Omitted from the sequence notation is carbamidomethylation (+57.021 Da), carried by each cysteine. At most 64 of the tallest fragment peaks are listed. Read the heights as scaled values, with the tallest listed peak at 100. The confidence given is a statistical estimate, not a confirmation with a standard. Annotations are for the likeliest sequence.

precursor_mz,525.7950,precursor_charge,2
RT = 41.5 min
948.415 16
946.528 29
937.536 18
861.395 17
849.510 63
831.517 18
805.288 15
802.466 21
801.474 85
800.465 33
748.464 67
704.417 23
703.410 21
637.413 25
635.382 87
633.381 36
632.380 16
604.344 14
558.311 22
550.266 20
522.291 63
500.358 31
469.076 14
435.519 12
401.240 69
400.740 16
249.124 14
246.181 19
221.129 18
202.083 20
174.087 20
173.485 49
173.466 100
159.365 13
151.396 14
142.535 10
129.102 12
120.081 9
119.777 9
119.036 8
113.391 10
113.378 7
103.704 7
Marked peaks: 246.181 (y2 +VK); 522.291 (y4 +FE); 635.382 (y5 +I); 748.464 (y6 +L); 849.510 (y7 +T); 202.083 (b2 +NS); 129.102 (y1-H2O); 174.087 (a2); 120.081 (immonium F)
Possible peptides:
1) NSTLIFEVK: 99%
Mods: none
Organism: Schizosaccharomyces japonicus
Observed mass: 1049.575 Da
Order not shown by the fragments: N1-S2, F6-E7, V8-K9

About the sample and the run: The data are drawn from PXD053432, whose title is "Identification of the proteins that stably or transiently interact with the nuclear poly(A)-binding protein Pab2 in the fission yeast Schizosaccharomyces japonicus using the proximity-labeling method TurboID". Species: Schizosaccharomyces japonicus. The sample: material: vegetative cells; genotype: parental strain (untagged); treatment: no bait (parental control); extract: streptavidin enrichment of biotinylated proteins. Digested with trypsin. Spectra were recorded on Orbitrap Fusion using HCD fragmentation.